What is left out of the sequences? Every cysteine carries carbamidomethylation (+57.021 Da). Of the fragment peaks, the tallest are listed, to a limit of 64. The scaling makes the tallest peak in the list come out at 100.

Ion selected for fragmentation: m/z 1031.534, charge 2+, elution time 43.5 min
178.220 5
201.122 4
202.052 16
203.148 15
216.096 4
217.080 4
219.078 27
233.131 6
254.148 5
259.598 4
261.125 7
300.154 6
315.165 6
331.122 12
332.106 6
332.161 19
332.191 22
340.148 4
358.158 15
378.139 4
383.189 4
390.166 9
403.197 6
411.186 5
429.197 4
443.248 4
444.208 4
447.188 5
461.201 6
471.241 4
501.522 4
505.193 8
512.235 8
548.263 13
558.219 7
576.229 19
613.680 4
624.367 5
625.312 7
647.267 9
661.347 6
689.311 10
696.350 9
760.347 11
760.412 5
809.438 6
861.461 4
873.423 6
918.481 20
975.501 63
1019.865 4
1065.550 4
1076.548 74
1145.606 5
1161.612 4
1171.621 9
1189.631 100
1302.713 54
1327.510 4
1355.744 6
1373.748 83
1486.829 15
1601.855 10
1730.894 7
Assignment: AM[+15.9949]LEDIAILTGGTVISEER[+28.0313] (confidence 90%)
Mods: oxidation on M2 and dimethylation on R19 | Calculated mass: 2061.0664 Da | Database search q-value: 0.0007 | Protein match: Chaperonin GroEL (groEL, A5FIV1) | Residues: 287-305
Explained peaks: {"internal-TV": 201.122, "y1": 203.148, "internal-TGG": 216.096, "internal-SE": 217.080, "b2": 219.078, "internal-M[+15.9949]L-CO": 233.131, "internal-M[+15.9949]L": 261.125, "internal-DIA": 300.154, "y2-NH3": 315.165, "b3": 332.161, "y2": 332.191, "internal-LED-H2O": 340.148, "internal-LED": 358.158, "internal-M[+15.9949]LE": 390.166, "internal-EDIA": 429.197, "y3-NH3": 444.208, "b4": 461.201, "internal-LEDI": 471.241, "internal-M[+15.9949]LED": 505.193, "y4": 548.263, "b5-H2O": 558.219, "b5": 576.229, "b6-CH4SO": 625.312, "y5": 661.347, "b6": 689.311, "b7-CH4SO": 696.350, "b7": 760.347, "y6": 760.412, "b8-CH4SO": 809.438, "y7": 861.461, "b8": 873.423, "y8": 918.481, "y9": 975.501, "y10": 1076.548, "y11-H2O": 1171.621, "y11": 1189.631, "y12": 1302.713, "y13-H2O": 1355.744, "y13": 1373.748, "y14": 1486.829}

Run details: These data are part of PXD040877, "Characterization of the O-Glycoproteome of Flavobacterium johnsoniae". Sample origin: Flavobacterium johnsoniae UW101. Sample conditions: strain: UW101; material: soluble fraction; extract: SDS-PAGE gel bands, trypsin digest. The digest was prepared with trypsin. The instrument was Orbitrap Fusion Lumos.